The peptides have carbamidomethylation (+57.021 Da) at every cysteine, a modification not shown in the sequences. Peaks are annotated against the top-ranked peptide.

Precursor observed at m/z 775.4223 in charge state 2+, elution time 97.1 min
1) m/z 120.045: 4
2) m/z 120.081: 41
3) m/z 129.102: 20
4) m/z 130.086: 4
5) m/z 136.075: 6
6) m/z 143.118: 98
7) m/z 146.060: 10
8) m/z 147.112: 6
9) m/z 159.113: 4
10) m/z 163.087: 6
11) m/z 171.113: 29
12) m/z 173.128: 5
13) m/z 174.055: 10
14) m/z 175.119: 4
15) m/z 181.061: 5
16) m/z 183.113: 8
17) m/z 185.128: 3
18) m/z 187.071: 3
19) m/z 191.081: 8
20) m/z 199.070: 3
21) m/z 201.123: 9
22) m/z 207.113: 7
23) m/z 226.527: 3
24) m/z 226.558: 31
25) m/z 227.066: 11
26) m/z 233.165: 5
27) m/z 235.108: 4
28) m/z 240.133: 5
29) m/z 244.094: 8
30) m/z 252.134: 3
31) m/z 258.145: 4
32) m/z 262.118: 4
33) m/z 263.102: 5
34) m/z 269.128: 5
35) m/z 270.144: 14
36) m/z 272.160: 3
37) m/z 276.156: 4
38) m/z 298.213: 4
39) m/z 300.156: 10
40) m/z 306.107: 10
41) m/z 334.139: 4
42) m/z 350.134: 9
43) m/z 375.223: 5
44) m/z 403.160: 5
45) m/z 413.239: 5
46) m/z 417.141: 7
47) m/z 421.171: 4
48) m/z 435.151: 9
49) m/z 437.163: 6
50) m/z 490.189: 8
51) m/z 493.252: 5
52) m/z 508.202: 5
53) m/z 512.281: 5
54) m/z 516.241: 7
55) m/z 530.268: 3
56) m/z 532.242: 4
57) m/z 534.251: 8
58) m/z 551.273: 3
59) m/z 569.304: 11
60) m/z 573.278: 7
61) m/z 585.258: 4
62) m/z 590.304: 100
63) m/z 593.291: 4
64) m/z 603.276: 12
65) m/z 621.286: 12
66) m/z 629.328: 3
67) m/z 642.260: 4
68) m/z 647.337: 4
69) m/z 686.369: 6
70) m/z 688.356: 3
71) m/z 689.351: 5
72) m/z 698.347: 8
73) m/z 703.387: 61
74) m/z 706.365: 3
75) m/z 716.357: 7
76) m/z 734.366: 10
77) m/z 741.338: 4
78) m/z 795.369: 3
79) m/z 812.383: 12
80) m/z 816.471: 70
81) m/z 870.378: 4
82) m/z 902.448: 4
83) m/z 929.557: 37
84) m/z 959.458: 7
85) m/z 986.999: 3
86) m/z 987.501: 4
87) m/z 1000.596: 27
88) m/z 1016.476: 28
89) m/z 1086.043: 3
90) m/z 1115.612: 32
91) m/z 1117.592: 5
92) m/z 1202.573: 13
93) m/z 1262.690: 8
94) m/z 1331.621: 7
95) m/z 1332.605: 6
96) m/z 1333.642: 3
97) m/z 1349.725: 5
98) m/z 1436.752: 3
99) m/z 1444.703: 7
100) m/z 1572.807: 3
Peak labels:
175.12 → y1
493.25 → y5
590.30 → y6
703.39 → y7
816.47 → y8
929.56 → y9
1000.60 → y10
1115.61 → y11
1262.69 → y12
1349.73 → y13
1436.75 → y14
201.12 → b2
621.29 → b6
734.37 → b7
573.28 → y6-NH3
686.37 → y7-NH3
183.11 → b2-H2O
270.14 → b3-H2O
532.24 → b5-H2O
603.28 → b6-H2O
716.36 → b7-H2O
173.13 → a2
593.29 → a6
185.13 → int. AL
187.07 → int. DA
207.11 → int. SF-CO
235.11 → int. SF
262.12 → int. GGF
263.10 → int. FD
298.21 → int. ALI
300.16 → int. DAL
334.14 → int. FDA
350.13 → int. SFD
413.24 → int. DALI
421.17 → int. SFDA
437.16 → int. SSFD
120.08 → Imm-F
Suggested sequence: LSSFDALIIPGGFGR
Confidence in the match: almost certain
Modified residues: none
Calculated mass: 1548.8300 Da
Organism: Fervidobacterium pennivorans
Neutral mass: 1548.830 Da
Residues the ladder does not order: G11-G14

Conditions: The sample was sourced from Fervidobacterium pennivorans DSM 9078. The sample: strain: DSM 9078; genome: CP003260. Peptides were produced with trypsin as the protease. The instrument used was Orbitrap Exploris 480.